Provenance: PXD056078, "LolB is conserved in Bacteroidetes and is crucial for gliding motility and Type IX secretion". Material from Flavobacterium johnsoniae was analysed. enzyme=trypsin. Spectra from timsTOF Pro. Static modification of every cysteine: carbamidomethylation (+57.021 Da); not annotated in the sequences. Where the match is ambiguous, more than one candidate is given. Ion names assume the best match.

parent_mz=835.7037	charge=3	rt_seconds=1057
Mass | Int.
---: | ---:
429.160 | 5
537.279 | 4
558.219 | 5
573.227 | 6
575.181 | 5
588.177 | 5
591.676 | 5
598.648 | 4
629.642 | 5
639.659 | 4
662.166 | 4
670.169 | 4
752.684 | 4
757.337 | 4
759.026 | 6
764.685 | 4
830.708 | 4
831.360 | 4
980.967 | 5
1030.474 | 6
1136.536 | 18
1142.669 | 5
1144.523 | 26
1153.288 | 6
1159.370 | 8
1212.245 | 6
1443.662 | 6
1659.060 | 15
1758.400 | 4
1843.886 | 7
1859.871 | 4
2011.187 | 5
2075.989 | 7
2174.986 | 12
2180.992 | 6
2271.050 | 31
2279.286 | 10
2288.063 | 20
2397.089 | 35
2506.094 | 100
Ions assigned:
y18+ 1843.886
y20++ 1030.474
y21+ 2174.986
y22++ 1144.523
Call: GCP(+15.99)DTDGDGIADKDDKCPTVAGPK (unlikely)